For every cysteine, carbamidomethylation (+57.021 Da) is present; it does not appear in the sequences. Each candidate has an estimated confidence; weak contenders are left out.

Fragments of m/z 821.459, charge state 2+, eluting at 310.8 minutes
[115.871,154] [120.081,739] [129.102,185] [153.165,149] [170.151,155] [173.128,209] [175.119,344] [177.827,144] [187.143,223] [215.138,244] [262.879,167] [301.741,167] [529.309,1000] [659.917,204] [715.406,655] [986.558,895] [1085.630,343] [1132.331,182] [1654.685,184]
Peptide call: TLNDLVASISVPISGR, 90%
Formula: C71H124N20O24; Calculated mass: 1640.9097 Da; Explained intensity: 58%; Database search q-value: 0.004; Protein: JmjC domain-containing protein (TRIADDRAFT_63974, B3RX21); Order not shown by the fragments: T1-L2, N3-L5, A7-I9, S10-V11, P12-G15
Peaks accounted for:
* 175.119 = y1
* 529.309 = y5
* 715.406 = y7
* 986.558 = y10
* 1085.630 = y11
* 215.138 = b2
* 187.143 = a2

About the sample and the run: The sample was prepared from Trichoplax sp. H2. Recorded for this sample: material: whole animals. The proteins were cleaved with trypsin. Run on Q Exactive, fragmented with HCD.